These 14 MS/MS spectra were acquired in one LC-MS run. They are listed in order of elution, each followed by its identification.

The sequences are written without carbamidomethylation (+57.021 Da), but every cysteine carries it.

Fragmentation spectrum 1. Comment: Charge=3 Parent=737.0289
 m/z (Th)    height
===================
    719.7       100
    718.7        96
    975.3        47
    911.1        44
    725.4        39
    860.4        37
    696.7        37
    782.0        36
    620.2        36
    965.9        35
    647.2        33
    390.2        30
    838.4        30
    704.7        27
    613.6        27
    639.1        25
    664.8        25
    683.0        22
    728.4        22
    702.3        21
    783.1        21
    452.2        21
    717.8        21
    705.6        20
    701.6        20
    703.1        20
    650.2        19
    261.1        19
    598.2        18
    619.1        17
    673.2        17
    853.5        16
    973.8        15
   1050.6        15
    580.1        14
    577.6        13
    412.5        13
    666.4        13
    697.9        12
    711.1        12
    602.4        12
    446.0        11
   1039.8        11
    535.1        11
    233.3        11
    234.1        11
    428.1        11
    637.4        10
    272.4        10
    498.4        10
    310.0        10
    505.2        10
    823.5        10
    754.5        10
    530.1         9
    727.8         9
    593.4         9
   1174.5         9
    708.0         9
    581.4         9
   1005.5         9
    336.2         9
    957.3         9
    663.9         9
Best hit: MEETGVAVRPGADAQVHAQDK, probability 90%
Cleavages seen: 7 of 20
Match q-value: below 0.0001
Protein: N5-carboxyaminoimidazole ribonucleotide synthase (purK, A0A9X5LV30)
Location: 85-105
Residues the ladder does not order: E3-T4, G5-V6, A7-V8, P10-V16, H17-K21
Explained peaks:
mz,ion
598.2,y5
619.1,y12++
696.7,y13++
782.0,y15++
860.4,y17++
975.3,y19++
1039.8,y20++
261.1,b2
647.2,b6
530.1,b5-H2O
390.2,y3 or b3

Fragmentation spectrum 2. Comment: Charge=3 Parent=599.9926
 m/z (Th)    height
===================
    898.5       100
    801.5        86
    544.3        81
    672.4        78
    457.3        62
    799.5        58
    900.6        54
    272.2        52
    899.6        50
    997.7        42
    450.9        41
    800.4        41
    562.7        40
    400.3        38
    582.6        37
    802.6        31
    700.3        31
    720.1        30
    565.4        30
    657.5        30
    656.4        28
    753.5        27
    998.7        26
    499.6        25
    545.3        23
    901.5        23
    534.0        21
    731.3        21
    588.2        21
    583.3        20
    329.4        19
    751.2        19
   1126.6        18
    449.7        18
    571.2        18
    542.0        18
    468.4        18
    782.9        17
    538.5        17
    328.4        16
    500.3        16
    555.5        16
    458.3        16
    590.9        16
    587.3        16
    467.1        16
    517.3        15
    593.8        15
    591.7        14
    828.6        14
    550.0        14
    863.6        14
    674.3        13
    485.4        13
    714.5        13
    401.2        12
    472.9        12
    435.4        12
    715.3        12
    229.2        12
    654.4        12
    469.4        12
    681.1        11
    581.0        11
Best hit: WREVEVVVEQSGKPR, probability 99%
Cleavages seen: 9 of 14
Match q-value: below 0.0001
Protein: Holo-[acyl-carrier-protein] synthase (acpS, U1F9Z6)
Location: 64-78
Residues the ladder does not order: W1-E5, P14-R15
Explained peaks:
mz,ion
272.2,y2
400.3,y3
457.3,y4
229.2,y4++
544.3,y5
672.4,y6
801.5,y7
900.6,y8
450.9,y8++
500.3,y9++
550.0,y10++
799.5,b6
898.5,b7
449.7,b7++
997.7,b8
1126.6,b9
654.4,y6-H2O
700.3,b5 or b12++
458.3,y4 isotope
545.3,y5 isotope
802.6,y7 isotope
899.6,b7 isotope
901.5,y8 isotope
998.7,b8 isotope

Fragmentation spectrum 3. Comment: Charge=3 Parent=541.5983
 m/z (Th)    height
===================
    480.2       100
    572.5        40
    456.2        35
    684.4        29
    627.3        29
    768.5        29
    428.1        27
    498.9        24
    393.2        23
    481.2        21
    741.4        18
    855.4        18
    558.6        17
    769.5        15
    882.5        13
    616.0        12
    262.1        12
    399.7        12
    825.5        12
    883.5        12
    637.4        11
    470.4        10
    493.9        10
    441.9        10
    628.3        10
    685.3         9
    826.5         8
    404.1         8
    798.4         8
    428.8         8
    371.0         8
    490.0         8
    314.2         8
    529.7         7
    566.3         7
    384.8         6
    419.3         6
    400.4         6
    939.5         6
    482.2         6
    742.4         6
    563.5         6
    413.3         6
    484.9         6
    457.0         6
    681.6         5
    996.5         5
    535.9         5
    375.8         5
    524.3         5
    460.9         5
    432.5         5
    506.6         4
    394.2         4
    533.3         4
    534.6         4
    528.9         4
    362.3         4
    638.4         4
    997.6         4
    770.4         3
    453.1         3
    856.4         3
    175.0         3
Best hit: TTHILAMGGGGFSMSR, probability 99%
Cleavages seen: 10 of 15
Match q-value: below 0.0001
Residues the ladder does not order: T1-L5, S15-R16
Explained peaks:
mz,ion
262.1,y2
393.2,y3
480.2,y4
627.3,y5
314.2,y5++
684.4,y6
741.4,y7
798.4,y8
399.7,y8++
855.4,y9
428.1,y9++
493.9,y10++
566.3,b5
637.4,b6
768.5,b7
384.8,b7++
825.5,b8
413.3,b8++
882.5,b9
441.9,b9++
939.5,b10
470.4,b10++
996.5,b11
498.9,b11++
572.5,b12++
616.0,b13++
681.6,b14++
394.2,y3 isotope
481.2,y4 isotope
628.3,y5 isotope
638.4,b6 isotope
685.3,y6 isotope
742.4,y7 isotope
769.5,b7 isotope
856.4,y9 isotope
997.6,b11 isotope

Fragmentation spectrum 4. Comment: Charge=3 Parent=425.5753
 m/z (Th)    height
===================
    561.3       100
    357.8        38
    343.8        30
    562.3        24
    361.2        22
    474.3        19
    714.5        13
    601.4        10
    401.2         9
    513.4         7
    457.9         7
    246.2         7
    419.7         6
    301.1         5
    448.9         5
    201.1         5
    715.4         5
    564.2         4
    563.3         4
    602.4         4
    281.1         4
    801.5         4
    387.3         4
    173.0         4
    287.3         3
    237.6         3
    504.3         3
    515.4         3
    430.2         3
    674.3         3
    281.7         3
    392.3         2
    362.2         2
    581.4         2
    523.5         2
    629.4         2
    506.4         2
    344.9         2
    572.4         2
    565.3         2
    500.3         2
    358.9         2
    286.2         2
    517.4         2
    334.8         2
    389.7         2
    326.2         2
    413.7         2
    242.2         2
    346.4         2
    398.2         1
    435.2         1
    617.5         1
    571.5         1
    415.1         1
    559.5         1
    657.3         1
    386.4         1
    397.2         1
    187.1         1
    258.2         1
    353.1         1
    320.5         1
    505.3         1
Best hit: IKDFPISIDAR, probability 99%
Cleavages seen: 7 of 10
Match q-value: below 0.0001
Residues the ladder does not order: K2-F4, A10-R11
Explained peaks:
mz,ion
246.2,y2
361.2,y3
474.3,y4
561.3,y5
281.1,y5++
674.3,y6
581.4,y10++
504.3,b4
601.4,b5
301.1,b5++
714.5,b6
357.8,b6++
801.5,b7
401.2,b7++
457.9,b8++
515.4,b9++
362.2,y3 isotope
505.3,b4 isotope
562.3,y5 isotope
602.4,b5 isotope
715.4,b6 isotope

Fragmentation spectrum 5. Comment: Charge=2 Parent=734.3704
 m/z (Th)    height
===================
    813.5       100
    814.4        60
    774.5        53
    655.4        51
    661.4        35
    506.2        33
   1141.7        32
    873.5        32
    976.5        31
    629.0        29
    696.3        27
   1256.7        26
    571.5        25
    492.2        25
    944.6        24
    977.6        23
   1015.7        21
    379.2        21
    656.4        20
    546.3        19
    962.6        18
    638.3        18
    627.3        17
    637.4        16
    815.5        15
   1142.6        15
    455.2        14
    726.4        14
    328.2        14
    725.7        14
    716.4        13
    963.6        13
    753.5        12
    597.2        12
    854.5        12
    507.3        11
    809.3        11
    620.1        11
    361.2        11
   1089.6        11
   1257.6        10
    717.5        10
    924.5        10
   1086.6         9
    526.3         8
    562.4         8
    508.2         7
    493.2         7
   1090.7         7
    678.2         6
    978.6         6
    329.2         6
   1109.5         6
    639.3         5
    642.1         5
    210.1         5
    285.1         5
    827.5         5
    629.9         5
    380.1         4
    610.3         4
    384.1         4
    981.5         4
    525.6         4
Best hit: NTYIYPPLPSM[Oxidation]R, probability 99%
Cleavages seen: 5 of 11
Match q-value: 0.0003
Protein: methylmalonyl-CoA mutase (H641_07687, U1GFN7)
Location: 208-219
Residues the ladder does not order: N1-Y3, P7-L8, P9-R12
Explained peaks:
mz,ion
506.2,y4
716.4,y6
813.5,y7
976.5,y8
1089.6,y9
379.2,b3
492.2,b4
655.4,b5
962.6,b8
361.2,b3-H2O
637.4,b5-H2O
638.3,b5-NH3
944.6,b8-H2O
627.3,a5 or y10++
725.7,p-H2O++
380.1,b3 isotope
493.2,b4 isotope
507.3,y4 isotope
639.3,b5-NH3 isotope
656.4,b5 isotope
814.4,y7 isotope
963.6,b8 isotope
977.6,y8 isotope
1090.7,y9 isotope

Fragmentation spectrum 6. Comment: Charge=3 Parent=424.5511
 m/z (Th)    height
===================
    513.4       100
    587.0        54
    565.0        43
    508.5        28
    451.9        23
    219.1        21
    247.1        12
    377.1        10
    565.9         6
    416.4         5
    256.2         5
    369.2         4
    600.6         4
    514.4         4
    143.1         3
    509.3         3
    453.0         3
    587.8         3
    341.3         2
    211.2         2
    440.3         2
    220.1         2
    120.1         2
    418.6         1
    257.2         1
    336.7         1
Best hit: VFGRPDFFMR, probability 90%
Cleavages seen: 2 of 9
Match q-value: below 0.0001
Residues the ladder does not order: G3-R10
Explained peaks:
mz,ion
513.4,y8++
587.0,y9++
247.1,b2
219.1,a2
120.1,imm F

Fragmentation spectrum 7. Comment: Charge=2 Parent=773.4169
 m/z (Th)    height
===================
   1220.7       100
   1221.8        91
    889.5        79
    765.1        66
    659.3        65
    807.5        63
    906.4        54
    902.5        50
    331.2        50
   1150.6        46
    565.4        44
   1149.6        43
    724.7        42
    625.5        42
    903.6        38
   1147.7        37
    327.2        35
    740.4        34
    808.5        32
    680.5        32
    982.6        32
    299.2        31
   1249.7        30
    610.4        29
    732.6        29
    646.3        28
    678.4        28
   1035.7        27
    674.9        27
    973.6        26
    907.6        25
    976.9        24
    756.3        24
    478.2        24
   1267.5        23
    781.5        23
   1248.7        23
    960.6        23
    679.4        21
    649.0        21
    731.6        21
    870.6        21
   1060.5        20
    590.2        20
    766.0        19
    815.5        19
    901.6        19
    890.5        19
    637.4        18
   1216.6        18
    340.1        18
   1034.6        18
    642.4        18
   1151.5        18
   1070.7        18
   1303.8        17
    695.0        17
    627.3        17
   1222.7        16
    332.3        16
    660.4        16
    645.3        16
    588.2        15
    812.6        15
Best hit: AAGVTSSAGLSDLLAGR, probability 90%
Cleavages seen: 4 of 16
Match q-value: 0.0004
Residues the ladder does not order: A1-V4, T5-A8, G9-L10, D12-R17
Explained peaks:
mz,ion
731.6,y7
901.6,y9
299.2,b4
645.3,b8
815.5,b10
902.5,b11
627.3,b8-H2O or y6-NH3

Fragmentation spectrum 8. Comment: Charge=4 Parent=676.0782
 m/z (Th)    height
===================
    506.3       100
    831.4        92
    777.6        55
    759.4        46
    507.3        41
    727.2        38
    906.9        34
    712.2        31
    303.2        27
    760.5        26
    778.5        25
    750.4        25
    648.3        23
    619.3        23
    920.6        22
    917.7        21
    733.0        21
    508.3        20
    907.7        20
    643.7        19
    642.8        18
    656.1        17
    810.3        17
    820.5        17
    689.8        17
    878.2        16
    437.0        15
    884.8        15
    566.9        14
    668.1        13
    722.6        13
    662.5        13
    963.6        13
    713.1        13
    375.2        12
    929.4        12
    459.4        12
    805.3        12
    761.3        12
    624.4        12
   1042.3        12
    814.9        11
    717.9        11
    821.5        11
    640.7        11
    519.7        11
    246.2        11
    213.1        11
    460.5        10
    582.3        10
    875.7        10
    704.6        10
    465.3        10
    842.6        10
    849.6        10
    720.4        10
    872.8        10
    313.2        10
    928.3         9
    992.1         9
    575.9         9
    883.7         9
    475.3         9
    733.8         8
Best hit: FFHADEAVPTHCLTQGLGTIMEAR, probability 99%
Cleavages seen: 9 of 23
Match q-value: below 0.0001
Protein: Glucosamine-6-phosphate deaminase (nagB, U1EUA6)
Location: 168-191
Residues the ladder does not order: F1-V8, P9-Q15, A23-R24
Explained peaks:
mz,ion
246.2,y2
375.2,y3
506.3,y4
619.3,y5
720.4,y6
777.6,y7
459.4,b8++
878.2,b15++
906.9,b16++
1042.3,b19++
507.3,y4 isotope
778.5,y7 isotope

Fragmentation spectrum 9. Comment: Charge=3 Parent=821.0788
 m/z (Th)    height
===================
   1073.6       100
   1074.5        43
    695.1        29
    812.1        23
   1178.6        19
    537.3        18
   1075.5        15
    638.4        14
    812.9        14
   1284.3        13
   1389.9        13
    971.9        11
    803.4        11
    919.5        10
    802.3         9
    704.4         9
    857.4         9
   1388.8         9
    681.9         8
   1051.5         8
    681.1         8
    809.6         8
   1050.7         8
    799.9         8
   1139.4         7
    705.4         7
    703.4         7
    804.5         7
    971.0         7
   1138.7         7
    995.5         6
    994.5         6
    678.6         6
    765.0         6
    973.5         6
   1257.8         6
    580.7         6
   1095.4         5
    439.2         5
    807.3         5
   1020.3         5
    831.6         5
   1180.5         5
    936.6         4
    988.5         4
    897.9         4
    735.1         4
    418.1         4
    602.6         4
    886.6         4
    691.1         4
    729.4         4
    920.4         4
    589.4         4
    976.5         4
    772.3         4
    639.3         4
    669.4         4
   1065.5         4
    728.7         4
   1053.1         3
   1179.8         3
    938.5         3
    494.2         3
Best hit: IAGIDWHGTVQPIPGSEDGLGWR, probability 90%
Cleavages seen: 7 of 22
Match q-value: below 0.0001
Protein: Putative 23S rRNA (Uracil-5-)-methyltransferase RumA (H641_01171, U1F2X2)
Location: 102-124
Residues the ladder does not order: I1-V10, P12-I13, S16-E17, D18-G21, W22-R23
Explained peaks:
mz,ion
703.4,y6
919.5,y8
976.5,y9
1073.6,y10
537.3,y10++
1050.7,b10
1178.6,b11
1388.8,b13
695.1,b13++
1051.5,b21++
638.4,b12++ or b6-H2O
920.4,y8 isotope
1074.5,y10 isotope
1179.8,b11 isotope

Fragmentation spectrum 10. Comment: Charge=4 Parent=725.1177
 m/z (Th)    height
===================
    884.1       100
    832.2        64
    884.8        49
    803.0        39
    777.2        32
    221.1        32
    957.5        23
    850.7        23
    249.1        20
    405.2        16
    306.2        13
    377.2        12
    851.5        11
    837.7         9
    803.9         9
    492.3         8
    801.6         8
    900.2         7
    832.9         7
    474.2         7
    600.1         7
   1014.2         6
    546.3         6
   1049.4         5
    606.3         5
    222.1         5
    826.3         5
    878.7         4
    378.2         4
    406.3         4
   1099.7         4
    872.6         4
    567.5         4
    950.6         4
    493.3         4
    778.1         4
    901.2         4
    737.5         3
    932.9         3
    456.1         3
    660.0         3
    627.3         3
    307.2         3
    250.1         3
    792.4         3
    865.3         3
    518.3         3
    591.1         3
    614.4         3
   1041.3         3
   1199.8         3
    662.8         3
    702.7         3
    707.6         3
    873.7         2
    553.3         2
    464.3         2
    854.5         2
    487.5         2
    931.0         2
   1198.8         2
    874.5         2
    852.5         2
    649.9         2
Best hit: TFGVSPIVALNVFPDDHDDEIDAVRR, probability 90%
Cleavages seen: 8 of 25
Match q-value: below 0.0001
Protein: Formate--tetrahydrofolate ligase (fhs, A0A9X5LTF9)
Location: 379-404
Residues the ladder does not order: T1-F2, P6-A9, L10-N11, P14-R26
Explained peaks:
mz,ion
777.2,y13++
850.7,y14++
900.2,y15++
803.0,y21+++
832.2,y22+++
884.1,y24+++
249.1,b2
306.2,b3
405.2,b4
492.3,b5
872.6,b9
1099.7,b11
1198.8,b12
474.2,b5-H2O
854.5,b9-H2O
221.1,a2
377.2,a4
464.3,a5
406.3,b4 isotope
493.3,b5 isotope
873.7,b9 isotope

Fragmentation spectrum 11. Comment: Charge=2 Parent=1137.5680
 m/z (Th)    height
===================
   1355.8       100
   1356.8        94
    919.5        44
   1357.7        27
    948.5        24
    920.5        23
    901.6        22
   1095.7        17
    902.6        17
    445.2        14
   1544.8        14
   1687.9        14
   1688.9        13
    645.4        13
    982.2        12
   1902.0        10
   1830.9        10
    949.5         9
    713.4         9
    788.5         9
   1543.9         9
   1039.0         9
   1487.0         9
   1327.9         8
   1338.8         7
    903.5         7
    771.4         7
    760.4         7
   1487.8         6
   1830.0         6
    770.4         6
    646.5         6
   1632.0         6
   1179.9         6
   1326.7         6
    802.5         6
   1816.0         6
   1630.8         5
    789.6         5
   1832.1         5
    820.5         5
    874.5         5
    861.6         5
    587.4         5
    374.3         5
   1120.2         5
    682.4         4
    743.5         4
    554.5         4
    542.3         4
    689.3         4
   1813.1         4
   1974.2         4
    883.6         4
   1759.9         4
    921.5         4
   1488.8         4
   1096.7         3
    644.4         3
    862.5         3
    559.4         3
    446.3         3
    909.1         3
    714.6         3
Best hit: VVIFGAGSGMPYFSTDTVAAQR, probability 99%
Cleavages seen: 14 of 21
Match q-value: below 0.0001
Protein: Uridylate kinase (pyrH, U1FFM1)
Location: 126-147
Residues the ladder does not order: V1-I3, G5-A6, P11-Y12, T17-V18, A20-R22
Explained peaks:
mz,ion
374.3,y3
445.2,y4
645.4,y6
760.4,y7
861.6,y8
948.5,y9
1095.7,y10
1355.8,y12
1543.9,y14
1630.8,y15
1687.9,y16
1816.0,y18
982.2,y19++
587.4,b6
644.4,b7
788.5,b9
919.5,b10
1326.7,b13
1830.0,b18
743.5,y7-NH3
1338.8,y12-NH3
713.4,b8-H2O
770.4,b9-H2O
901.6,b10-H2O
559.4,a6
446.3,y4 isotope
646.5,y6 isotope
714.6,b8-H2O isotope
789.6,b9 isotope
862.5,y8 isotope
920.5,b10 isotope
949.5,y9 isotope
1096.7,y10 isotope
1356.8,y12 isotope
1632.0,y15 isotope
1688.9,y16 isotope

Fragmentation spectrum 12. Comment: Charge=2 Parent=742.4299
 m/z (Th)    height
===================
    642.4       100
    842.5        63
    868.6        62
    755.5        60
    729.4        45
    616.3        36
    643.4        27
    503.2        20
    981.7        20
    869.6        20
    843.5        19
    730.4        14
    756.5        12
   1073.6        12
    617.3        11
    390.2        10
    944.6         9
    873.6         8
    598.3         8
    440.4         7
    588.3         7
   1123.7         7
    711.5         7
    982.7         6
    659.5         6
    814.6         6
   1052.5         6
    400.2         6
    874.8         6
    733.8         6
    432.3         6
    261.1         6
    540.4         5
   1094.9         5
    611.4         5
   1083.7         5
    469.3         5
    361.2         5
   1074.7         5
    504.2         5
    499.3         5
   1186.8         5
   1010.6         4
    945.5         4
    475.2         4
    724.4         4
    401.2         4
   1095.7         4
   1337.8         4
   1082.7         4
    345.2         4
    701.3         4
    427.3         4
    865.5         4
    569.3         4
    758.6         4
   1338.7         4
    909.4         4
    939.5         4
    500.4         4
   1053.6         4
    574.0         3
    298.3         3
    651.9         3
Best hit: MEELILLPAIDVK, probability 99%
Cleavages seen: 10 of 12
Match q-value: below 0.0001
Protein: 1-(5-phosphoribosyl)-5-[(5-phosphoribosylamino)methylideneamino] imidazole-4-carboxamide isomerase (hisA, A0A9X5LVG5)
Location: 1-13
Residues the ladder does not order: M1-E2, D11-V12
Explained peaks:
mz,ion
361.2,y3
642.4,y6
755.5,y7
868.6,y8
981.7,y9
1094.9,y10
261.1,b2
390.2,b3
503.2,b4
616.3,b5
729.4,b6
842.5,b7
939.5,b8
1010.6,b9
1123.7,b10
1337.8,b12
598.3,b5-H2O
711.5,b6-H2O
475.2,a4
588.3,a5
814.6,a7
504.2,b4 isotope
617.3,b5 isotope
643.4,y6 isotope
730.4,b6 isotope
756.5,y7 isotope
843.5,b7 isotope
869.6,y8 isotope
982.7,y9 isotope
1338.7,b12 isotope

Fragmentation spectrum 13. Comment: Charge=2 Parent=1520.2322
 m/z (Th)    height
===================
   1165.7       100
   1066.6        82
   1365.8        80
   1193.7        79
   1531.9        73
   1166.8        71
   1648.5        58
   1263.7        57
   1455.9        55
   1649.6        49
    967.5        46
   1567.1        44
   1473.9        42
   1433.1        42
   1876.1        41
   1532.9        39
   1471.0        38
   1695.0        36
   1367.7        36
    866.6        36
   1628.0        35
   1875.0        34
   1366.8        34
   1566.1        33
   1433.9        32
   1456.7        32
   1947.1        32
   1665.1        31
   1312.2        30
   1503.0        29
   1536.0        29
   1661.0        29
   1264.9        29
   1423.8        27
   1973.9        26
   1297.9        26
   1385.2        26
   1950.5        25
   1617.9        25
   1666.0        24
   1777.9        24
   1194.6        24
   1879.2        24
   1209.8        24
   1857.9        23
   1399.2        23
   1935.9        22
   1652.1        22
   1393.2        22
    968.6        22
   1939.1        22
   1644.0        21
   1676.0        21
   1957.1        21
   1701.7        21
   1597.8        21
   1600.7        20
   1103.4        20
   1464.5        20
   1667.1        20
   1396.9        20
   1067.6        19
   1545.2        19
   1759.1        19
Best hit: MADDTDDTAPQTLEGLTVVVTGSLEGFTR, probability 90%
Cleavages seen: 9 of 28
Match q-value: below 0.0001
Protein: DNA ligase (ligA, U1GF43)
Location: 746-774
Residues the ladder does not order: M1-Q11, G15-L16, T17-V18, G22-R29
Explained peaks:
mz,ion
866.6,y8
967.5,y9
1066.6,y10
1165.7,y11
1365.8,y13
1536.0,y15
1665.1,y16
1777.9,y17
1879.2,y18
1875.0,b18
1973.9,b19
1857.9,b18-NH3
1957.1,b19-NH3
968.6,y9 isotope
1067.6,y10 isotope
1166.8,y11 isotope
1366.8,y13 isotope
1666.0,y16 isotope
1876.1,b18 isotope

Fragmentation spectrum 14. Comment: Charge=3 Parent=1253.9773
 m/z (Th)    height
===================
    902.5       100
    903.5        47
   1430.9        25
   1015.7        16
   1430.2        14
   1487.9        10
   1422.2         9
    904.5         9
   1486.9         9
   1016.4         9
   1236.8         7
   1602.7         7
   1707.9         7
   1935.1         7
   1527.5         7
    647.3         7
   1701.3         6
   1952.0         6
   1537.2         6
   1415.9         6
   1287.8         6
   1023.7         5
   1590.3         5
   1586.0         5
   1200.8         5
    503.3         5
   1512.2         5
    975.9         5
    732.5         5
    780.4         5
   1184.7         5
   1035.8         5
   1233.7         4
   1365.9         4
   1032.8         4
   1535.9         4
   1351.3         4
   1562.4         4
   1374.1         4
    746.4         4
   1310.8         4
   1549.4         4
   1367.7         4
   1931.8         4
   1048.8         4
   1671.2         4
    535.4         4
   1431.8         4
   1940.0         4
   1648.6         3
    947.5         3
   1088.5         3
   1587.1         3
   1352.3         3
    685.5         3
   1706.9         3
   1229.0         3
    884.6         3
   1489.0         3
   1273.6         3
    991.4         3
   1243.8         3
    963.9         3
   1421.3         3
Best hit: AHGLVDADELVDEVLEEVQLVAQSGQLPGTLSSGQR, probability 90%
Cleavages seen: 10 of 35
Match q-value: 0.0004
Protein: ABC transporter ATP-binding protein (H641_05853, U1EXK7)
Location: 107-142
Residues the ladder does not order: A1-V14, L15-E17, V18-L20, G25-Q26, P28-T30, L31-R36
Explained peaks:
mz,ion
647.3,y6
902.5,y9
1015.7,y10
1200.8,y12
1287.8,y13
1415.9,y14
1486.9,y15
1586.0,y16
963.9,y19++
732.5,b14++
1430.2,b27++
884.6,y9-H2O
903.5,y9 isotope
1487.9,y15 isotope
1587.1,y16 isotope

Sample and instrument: Sample source (organism): Cutibacterium granulosum DSM 20700. Digested with trypsin. Acquired on Orbitrap Fusion Lumos with CID. Expect fragment mass errors of up to 0.5 m/z.